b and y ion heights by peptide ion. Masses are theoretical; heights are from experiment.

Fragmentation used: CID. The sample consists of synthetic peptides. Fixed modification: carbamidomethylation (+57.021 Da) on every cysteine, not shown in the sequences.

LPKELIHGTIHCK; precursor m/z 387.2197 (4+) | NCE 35
mz 211.144 intensity 3 b2+
mz 222.605 intensity 2 y3++
mz 277.841 intensity 2 b7+++
mz 284.810 intensity 8 y7+++
mz 307.143 intensity 3 y2+
mz 322.504 intensity 2 y8+++
mz 329.671 intensity 13 y5++
mz 330.531 intensity 4 b9+++
mz 339.239 intensity 1 b3+
mz 347.729 intensity 2 b6++
mz 358.181 intensity 3 y6++
mz 360.199 intensity 6 y9+++
mz 368.225 intensity 5 b10+++
mz 413.912 intensity 1 b11+++
mz 416.258 intensity 2 b7++
mz 426.711 intensity 14 y7++
mz 444.202 intensity 7 y3+
mz 444.769 intensity 1 b8++
mz 445.912 intensity 14 y11+++
mz 467.255 intensity 1 b12+++
mz 468.282 intensity 4 b4+
mz 478.262 intensity 100 y12+++
mz 483.253 intensity 8 y8++
mz 495.293 intensity 3 b9++
mz 551.835 intensity 2 b10++
mz 581.366 intensity 2 b5+
mz 604.316 intensity 7 y10++
mz 658.334 intensity 1 y5+
mz 668.364 intensity 3 y11++
mz 694.450 intensity 1 b6+
mz 715.356 intensity 3 y6+

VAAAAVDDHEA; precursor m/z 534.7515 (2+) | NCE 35
mz 171.113 intensity 3 b2+
mz 242.150 intensity 5 b3+
mz 313.187 intensity 6 b4+
mz 356.156 intensity 4 y3+
mz 378.662 intensity 2 y7++
mz 384.224 intensity 8 b5+
mz 414.180 intensity 3 y8++
mz 425.706 intensity 2 b9++
mz 449.699 intensity 9 y9++
mz 471.183 intensity 6 y4+
mz 483.293 intensity 9 b6+
mz 485.217 intensity 3 y10++
mz 490.228 intensity 100 b10++
mz 586.210 intensity 10 y5+
mz 598.320 intensity 2 b7+
mz 685.279 intensity 14 y6+
mz 756.316 intensity 15 y7+
mz 827.353 intensity 7 y8+
mz 850.405 intensity 6 b9+
mz 898.390 intensity 12 y9+
mz 969.427 intensity 1 y10+

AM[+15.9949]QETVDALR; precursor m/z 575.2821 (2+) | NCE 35
mz 175.119 intensity 5 y1+
mz 219.080 intensity 18 b2+
mz 288.203 intensity 9 y2+
mz 347.138 intensity 10 b3+
mz 359.240 intensity 27 y3+
mz 466.246 intensity 13 y8++
mz 474.267 intensity 44 y4+
mz 476.181 intensity 21 b4+
mz 539.763 intensity 19 y9++
mz 674.383 intensity 50 y6+
mz 676.297 intensity 14 b6+
mz 791.324 intensity 7 b7+
mz 803.426 intensity 34 y7+
mz 862.361 intensity 4 b8+
mz 931.484 intensity 100 y8+
mz 975.445 intensity 8 b9+

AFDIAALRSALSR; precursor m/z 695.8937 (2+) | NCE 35
mz 219.113 intensity 1 b2+
mz 334.140 intensity 8 b3+
mz 437.267 intensity 1 y8++
mz 446.272 intensity 2 y4+
mz 447.224 intensity 1 b4+
mz 472.785 intensity 4 y9++
mz 518.261 intensity 2 b5+
mz 529.327 intensity 100 y10++
mz 533.304 intensity 9 y5+
mz 586.841 intensity 5 y11++
mz 589.298 intensity 2 b6+
mz 660.375 intensity 2 y12++
mz 858.483 intensity 4 b8+
mz 945.515 intensity 1 b9+
mz 1016.552 intensity 3 b10+
mz 1129.636 intensity 4 b11+
mz 1216.668 intensity 6 b12+

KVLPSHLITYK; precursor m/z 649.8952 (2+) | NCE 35
mz 228.171 intensity 3 b2+
mz 310.176 intensity 5 y2+
mz 341.255 intensity 18 b3+
mz 387.729 intensity 2 y6++
mz 411.224 intensity 11 y3+
mz 431.245 intensity 2 y7++
mz 479.771 intensity 26 y8++
mz 495.311 intensity 3 b9++
mz 524.308 intensity 5 y4+
mz 525.340 intensity 4 b5+
mz 536.313 intensity 50 y9++
mz 576.842 intensity 7 b10++
mz 585.848 intensity 31 y10++
mz 637.392 intensity 4 y5+
mz 662.398 intensity 3 b6+
mz 774.451 intensity 3 y6+
mz 775.482 intensity 7 b7+
mz 861.483 intensity 4 y7+
mz 888.567 intensity 12 b8+
mz 958.536 intensity 100 y8+
mz 989.614 intensity 7 b9+
mz 1071.620 intensity 35 y9+
mz 1152.678 intensity 8 b10+
mz 1170.688 intensity 11 y10+

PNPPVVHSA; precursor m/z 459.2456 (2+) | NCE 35
mz 177.087 intensity 2 y2+
mz 212.103 intensity 51 b2+
mz 305.171 intensity 1 y6++
mz 309.156 intensity 1 b3+
mz 314.146 intensity 6 y3+
mz 353.698 intensity 25 y7++
mz 371.206 intensity 17 b7++
mz 406.208 intensity 5 b4+
mz 410.719 intensity 3 y8++
mz 413.214 intensity 4 y4+
mz 414.722 intensity 33 b8++
mz 505.277 intensity 2 b5+
mz 512.283 intensity 1 y5+
mz 604.345 intensity 5 b6+
mz 609.336 intensity 7 y6+
mz 706.388 intensity 100 y7+
mz 741.404 intensity 4 b7+
mz 820.431 intensity 1 y8+
mz 828.436 intensity 3 b8+

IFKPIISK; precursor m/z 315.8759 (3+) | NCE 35
mz 147.113 intensity 1 y1+
mz 234.145 intensity 4 y2+
mz 261.160 intensity 2 b2+
mz 300.199 intensity 3 b5++
mz 343.234 intensity 15 y6++
mz 347.229 intensity 6 y3+
mz 356.741 intensity 2 b6++
mz 416.768 intensity 100 y7++
mz 557.366 intensity 12 y5+

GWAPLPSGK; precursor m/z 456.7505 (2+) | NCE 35
mz 244.108 intensity 42 b2+
mz 299.682 intensity 3 y6++
mz 315.145 intensity 49 b3+
mz 335.200 intensity 5 y7++
mz 388.219 intensity 6 y4+
mz 428.240 intensity 2 y8++
mz 525.282 intensity 4 b5+
mz 598.356 intensity 100 y6+
mz 669.393 intensity 53 y7+